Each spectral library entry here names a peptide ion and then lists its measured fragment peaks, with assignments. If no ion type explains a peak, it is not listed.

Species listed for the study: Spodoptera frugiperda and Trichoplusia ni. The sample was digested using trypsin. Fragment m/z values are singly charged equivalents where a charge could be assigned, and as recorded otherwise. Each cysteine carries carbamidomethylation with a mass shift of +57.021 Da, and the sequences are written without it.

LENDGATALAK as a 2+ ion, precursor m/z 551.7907
129.103, int 21 y1-H2O
147.112, int 4 y1
215.140, int 75 a2
218.150, int 11 y2
243.133, int 42 b2
331.234, int 9 y3
402.268, int 8 y4
503.320, int 14 y5
543.286, int 6 precursor-NH3^2
574.352, int 5 y6
631.381, int 38 y7
746.403, int 27 y8
843.421, int 11 y9-NH3
860.446, int 100 y9
971.473, int 5 y10-H2O
972.464, int 5 y10-NH3
989.503, int 24 y10
Confidence in the match: firm

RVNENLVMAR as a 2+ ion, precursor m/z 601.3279
175.119, int 66 y1
592.811, int 100 precursor-NH3^2
703.398, int 16 y6
825.462, int 17 b7
946.485, int 14 y8
956.498, int 14 b8
1045.553, int 21 y9
Confidence in the match: firm

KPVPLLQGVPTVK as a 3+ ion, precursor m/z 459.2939
129.102, int 9 y1-H2O
130.086, int 2 y1-NH3
147.113, int 9 y1
169.134, int 2 int(PV-CO)
171.113, int 2 int(PT-CO)
181.097, int 6 int(PT-H2O)
183.149, int 5 int(PL-CO)
197.127, int 4 int(PV)
199.107, int 5 int(PT)
201.123, int 3 int(TV)
211.144, int 7 int(PL)
222.644, int 5 y4^2
226.154, int 2 b2
242.151, int 2 int(LQ)
246.182, int 9 y2
280.166, int 4 int(VPT-H2O)
298.175, int 4 int(VPT)
307.214, int 10 b3-H2O
324.230, int 2 int(PLL)
325.224, int 27 b3
347.226, int 5 y3
407.265, int 3 int(PVPL)
422.277, int 14 b4
426.272, int 10 y4-H2O
444.283, int 64 y4
507.364, int 5 a5
517.349, int 3 b5-H2O
535.360, int 100 b5
543.347, int 2 y5
600.372, int 42 y6
648.446, int 35 b6
710.417, int 12 y7-H2O
711.404, int 32 y7-NH3
728.432, int 18 y7
833.523, int 14 b8
Confidence in the match: firm

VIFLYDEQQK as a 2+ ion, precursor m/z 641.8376
120.081, int 23 imm. F
129.102, int 6 y1-H2O
130.087, int 3 y1-NH3
136.075, int 5 imm. Y
185.165, int 68 a2
213.160, int 42 b2
233.165, int 24 int(IF-CO)
257.160, int 4 y2-H2O
258.146, int 3 y2-NH3
261.159, int 6 int(IF)
360.227, int 18 b3
532.273, int 6 y4
647.303, int 20 y5
810.364, int 85 y6
923.446, int 41 y7
1070.514, int 100 y8
Confidence in the match: firm

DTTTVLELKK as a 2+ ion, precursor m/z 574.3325
129.103, int 100 y1-H2O
130.086, int 37 y1-NH3
147.113, int 52 y1
189.087, int 99 a2
199.072, int 48 b2-H2O
217.082, int 69 b2
275.209, int 22 y2
300.119, int 59 b3-H2O
388.291, int 49 y3
401.167, int 69 b4-H2O
517.333, int 54 y4
630.418, int 78 y5
729.487, int 39 y6
830.533, int 29 y7
Confidence in the match: firm